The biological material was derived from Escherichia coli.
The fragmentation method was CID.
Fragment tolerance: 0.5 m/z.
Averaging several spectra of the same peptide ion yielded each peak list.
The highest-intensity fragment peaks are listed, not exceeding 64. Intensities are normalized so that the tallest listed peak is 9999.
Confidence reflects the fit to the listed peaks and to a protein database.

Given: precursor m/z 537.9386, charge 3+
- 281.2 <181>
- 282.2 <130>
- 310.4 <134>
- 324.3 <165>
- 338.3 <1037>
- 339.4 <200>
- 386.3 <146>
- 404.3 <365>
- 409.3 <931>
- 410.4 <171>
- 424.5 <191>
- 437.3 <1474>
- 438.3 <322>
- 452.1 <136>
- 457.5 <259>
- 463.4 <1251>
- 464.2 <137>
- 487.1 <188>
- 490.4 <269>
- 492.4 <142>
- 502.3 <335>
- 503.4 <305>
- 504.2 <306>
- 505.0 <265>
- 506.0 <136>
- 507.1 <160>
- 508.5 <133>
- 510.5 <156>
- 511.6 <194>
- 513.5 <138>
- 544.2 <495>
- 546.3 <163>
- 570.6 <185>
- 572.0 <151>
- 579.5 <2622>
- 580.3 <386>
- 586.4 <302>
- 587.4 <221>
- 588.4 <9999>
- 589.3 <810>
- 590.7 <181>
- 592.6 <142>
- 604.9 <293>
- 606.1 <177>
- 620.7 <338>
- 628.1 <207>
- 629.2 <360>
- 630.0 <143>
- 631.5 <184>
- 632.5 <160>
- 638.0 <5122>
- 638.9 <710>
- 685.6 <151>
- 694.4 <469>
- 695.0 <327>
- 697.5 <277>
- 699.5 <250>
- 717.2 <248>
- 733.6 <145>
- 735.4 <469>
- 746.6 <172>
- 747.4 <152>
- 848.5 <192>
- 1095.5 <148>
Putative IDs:
#1 E(-18.01)ILVEHYDNIEQK (confidence 99%)
Monoisotopic mass: 1610.7940 Da
Share of listed intensity explained: 66%
Bonds covered: 4 of 12
Protein match: Proline/betaine transporter (proP, P0C0L7)
Location: 461-473
Organism: Escherichia coli
Order taken from the database: E1-I2, E5-I10, E11-K13
Annotation: y3 404.3, y9++ 588.4, y10++ 638.0, y11++ 694.4, y11+++ 463.4, b3 338.3, b4 437.3, b10++ 604.9, y9-H2O++ 579.5, a4 409.3, b4 M+1 438.3